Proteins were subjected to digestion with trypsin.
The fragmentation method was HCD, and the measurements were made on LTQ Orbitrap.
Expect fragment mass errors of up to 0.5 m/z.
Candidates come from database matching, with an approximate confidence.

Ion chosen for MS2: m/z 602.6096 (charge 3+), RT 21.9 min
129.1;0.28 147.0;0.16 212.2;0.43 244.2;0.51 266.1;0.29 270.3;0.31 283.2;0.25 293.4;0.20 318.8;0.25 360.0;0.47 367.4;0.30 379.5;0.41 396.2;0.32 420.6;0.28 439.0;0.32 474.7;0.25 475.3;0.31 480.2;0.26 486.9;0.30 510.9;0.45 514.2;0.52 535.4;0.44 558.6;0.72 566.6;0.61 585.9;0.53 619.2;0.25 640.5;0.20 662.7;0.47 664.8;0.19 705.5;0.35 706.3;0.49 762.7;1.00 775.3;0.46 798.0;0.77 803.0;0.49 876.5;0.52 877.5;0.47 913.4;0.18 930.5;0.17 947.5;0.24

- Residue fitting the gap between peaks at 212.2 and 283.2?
  The gap is 71.0, which matches alanine (A), residue mass 71.0.

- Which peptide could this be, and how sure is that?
  1. NPALSSC[Carbamidomethyl]EATGC[Carbamidomethyl]GEKPK, 99%

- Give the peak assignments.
  - 129.1: y1-H2O
- 147.0: y1
- 212.2: b2
- 244.2: y2
- 266.1: b3-NH3
- 283.2: b3
- 360.0: y6²⁺ or y10³⁺
- 396.2: b4
- 439.0: y8²⁺
- 474.7: y9²⁺
- 619.2: y11²⁺
- 662.7: y12²⁺
- 762.7: y14²⁺
- 775.3: y7
- 798.0: y15²⁺
- 876.5: y8
- 913.4: b9-NH3
- 930.5: b9
- 947.5: y9

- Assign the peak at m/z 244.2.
  Peak at m/z 244.2, assigned y2: the last 2 residues (PK), charge 1+.

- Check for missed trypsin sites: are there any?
  No, none.